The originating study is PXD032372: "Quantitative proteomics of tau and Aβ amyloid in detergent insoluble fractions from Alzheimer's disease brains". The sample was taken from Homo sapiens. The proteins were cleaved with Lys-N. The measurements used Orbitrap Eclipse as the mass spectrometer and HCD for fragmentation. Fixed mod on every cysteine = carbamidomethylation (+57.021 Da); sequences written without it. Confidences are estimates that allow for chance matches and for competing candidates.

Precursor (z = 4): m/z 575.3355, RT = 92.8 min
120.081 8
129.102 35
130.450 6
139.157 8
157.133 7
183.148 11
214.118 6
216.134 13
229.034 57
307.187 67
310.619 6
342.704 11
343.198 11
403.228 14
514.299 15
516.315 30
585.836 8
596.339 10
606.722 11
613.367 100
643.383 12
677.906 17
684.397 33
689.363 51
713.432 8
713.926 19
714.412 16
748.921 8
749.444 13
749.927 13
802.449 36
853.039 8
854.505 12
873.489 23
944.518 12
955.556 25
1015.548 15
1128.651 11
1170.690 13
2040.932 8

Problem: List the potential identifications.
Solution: KDFLAGGIAAAISKTAVAPIERV 99%

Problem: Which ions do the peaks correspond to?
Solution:
403.228: y_3
516.315: y_4
613.367: y_5
307.187: y_5++
684.397: y_6
342.704: y_6++
854.505: y_8
955.556: y_9
1170.690: y_11
585.836: y_11++
677.906: y_13++
713.432: y_14++
689.363: b_7
802.449: b_8
873.489: b_9
944.518: b_10
1015.548: b_11
1128.651: b_12
596.339: y_5-NH3
714.412: b_15-NH3++
749.927: b_16-NH3++
216.134: a_2
214.118: int. AAA
343.198: int. AAIS
120.081: imm(F)

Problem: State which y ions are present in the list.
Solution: y3, y4, y5, y6, y8, y9, y11, y13 and y14.

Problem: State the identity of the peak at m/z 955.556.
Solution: The m/z 955.556 peak is y_9, meaning the last 9 residues (TAVAPIERV), charge 1+.

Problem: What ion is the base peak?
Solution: At m/z 613.367 the ion is y_5, which denotes the last 5 residues (PIERV), charge 1+.

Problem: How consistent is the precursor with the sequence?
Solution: +0.9 ppm, based on a calculated m/z of 575.3350.